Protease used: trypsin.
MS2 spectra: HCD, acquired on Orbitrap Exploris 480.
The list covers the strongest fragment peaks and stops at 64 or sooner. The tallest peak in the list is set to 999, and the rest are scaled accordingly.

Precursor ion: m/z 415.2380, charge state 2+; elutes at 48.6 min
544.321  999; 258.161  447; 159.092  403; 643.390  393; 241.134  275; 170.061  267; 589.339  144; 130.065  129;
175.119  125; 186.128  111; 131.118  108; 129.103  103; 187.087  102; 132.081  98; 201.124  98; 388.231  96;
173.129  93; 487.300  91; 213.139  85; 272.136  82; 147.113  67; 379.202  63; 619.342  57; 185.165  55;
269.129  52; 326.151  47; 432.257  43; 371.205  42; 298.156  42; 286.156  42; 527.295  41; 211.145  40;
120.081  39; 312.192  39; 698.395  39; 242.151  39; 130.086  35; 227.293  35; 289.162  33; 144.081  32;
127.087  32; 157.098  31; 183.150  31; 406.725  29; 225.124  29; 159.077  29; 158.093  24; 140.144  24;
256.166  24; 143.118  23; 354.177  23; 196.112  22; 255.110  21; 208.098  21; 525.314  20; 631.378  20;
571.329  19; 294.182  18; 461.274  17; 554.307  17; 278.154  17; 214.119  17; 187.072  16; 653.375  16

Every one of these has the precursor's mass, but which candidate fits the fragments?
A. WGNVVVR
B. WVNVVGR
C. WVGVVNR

Candidate C. Matched b and y fragment ions: 2 for A, 4 for B and 7 for C.

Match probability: 99%
Peak assignments:
* 175.119 = y1 +R
* 289.162 = y2 +N
* 388.231 = y3 +V
* 487.300 = y4 +V
* 544.321 = y5 +G
* 643.390 = y6 +V
* 286.156 = b2 +WV
* 158.093 = y1-NH3
* 272.136 = y2-NH3
* 371.205 = y3-NH3
* 527.295 = y5-NH3
* 258.161 = a2
* 406.725 = parent-NH3^2
* 129.103 = internal VG-CO
* 157.098 = internal VG
* 214.119 = internal VN
* 256.166 = internal VGV
* 159.092 = Imm-W